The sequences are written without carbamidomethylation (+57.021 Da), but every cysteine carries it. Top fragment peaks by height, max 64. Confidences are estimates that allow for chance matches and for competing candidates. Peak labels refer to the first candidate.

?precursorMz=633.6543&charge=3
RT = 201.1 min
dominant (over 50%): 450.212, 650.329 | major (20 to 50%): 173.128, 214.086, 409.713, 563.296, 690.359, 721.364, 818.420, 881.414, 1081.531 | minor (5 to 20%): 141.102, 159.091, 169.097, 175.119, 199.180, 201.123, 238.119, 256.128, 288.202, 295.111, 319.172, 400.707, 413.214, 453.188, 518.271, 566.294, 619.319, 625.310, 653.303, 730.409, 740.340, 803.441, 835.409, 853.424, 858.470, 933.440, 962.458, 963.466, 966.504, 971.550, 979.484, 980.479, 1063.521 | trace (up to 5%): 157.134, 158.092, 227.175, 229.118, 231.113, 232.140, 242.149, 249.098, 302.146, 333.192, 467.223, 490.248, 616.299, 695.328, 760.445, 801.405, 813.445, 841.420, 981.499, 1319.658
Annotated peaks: [(141.10, "internal PA-CO"), (158.09, "y1-NH3"), (159.09, "imm(W)"), (169.10, "internal PA"), (173.13, "a2"), (175.12, "y1"), (199.18, "internal LL-CO"), (201.12, "b2"), (227.18, "internal LL"), (229.12, "internal LD"), (232.14, "y2"), (238.12, "internal PAS-H2O"), (256.13, "internal PAS"), (302.15, "y3-NH3"), (319.17, "y3"), (400.71, "y8-H2O 2+"), (409.71, "y8 2+"), (450.21, "y4"), (453.19, "internal WEH"), (467.22, "y9 2+"), (563.30, "y5"), (625.31, "b11 2+"), (650.33, "y6"), (653.30, "b5"), (721.36, "y7"), (740.34, "b6"), (818.42, "y8"), (835.41, "b7-H2O"), (853.42, "b7"), (933.44, "y9"), (966.50, "b8"), (1063.52, "b9-H2O"), (1081.53, "b9")]
Likeliest peptide: SIWEHSLLDPASIMSGR (99%)
Mods: none | Chemical formula: C83H131N23O26S | Monoisotopic mass: 1897.9356 Da | Share of listed intensity explained: 71% | Cleavages seen: 13 of 16 | Order taken from the database: S1-I2, W3-H5

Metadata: Origin (species): Homo sapiens. Sample conditions: material: peripheral blood mononuclear cell nuclear extract; treatment: none (nuclear proteome); extract: nuclear extract, FASP digest; method: label-free, SAX fractionation; fraction: SAX pH 4. Fragmentation was done with HCD.